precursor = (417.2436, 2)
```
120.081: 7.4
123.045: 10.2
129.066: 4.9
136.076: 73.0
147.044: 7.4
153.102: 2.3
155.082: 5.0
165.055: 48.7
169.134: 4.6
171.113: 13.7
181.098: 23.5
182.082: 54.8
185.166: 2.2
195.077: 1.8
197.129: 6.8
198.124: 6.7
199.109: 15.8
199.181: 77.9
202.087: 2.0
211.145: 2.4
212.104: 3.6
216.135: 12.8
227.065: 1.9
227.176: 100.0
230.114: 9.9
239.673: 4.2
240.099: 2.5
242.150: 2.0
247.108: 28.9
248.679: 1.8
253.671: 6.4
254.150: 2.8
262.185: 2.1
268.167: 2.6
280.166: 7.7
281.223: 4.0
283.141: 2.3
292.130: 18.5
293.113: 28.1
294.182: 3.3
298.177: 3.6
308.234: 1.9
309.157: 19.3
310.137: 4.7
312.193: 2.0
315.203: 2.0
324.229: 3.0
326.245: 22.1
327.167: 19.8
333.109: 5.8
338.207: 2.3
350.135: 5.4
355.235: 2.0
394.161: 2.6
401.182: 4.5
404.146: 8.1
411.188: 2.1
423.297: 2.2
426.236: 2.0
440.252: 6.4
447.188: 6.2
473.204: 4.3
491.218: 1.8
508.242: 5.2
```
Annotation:
182.082,y1
310.137,y2
411.188,y3
508.242,y4
227.176,b2
326.245,b3
423.297,b4
292.130,y2-H2O
293.113,y2-NH3
394.161,y3-NH3
491.218,y4-NH3
308.234,b3-H2O
199.181,a2
169.134,int VP-CO
171.113,int PT-CO
181.098,int PT-H2O
197.129,int VP
199.109,int PT
212.104,int TQ-H2O
230.114,int TQ
280.166,int VPT-H2O
298.177,int VPT
309.157,int PTQ-H2O
327.167,int PTQ
426.236,int VPTQ
136.076,Y immonium
Proposed peptide: LLVPTQY (0.95)
Mods: none
Theoretical neutral mass: 832.4695 Da
Error: +3.8 ppm
Bond coverage: 5 of 6
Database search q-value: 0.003
Specificity: one end was not made by the enzyme
Stretches of unproven order: none

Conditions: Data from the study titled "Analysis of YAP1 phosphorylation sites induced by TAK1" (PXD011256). The sample derives from Homo sapiens. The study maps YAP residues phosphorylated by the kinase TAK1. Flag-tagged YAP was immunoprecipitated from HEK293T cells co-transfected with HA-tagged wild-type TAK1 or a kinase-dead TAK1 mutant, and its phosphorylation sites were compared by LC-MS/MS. The sample: strain: HEK293T; material: cells; genotype: Flag-YAP with HA-TAK1 overexpression; extract: anti-Flag immunoprecipitate (YAP). Protease for the digest: trypsin. Tandem mass spectra were obtained on LTQ Orbitrap Elite by means of HCD fragmentation.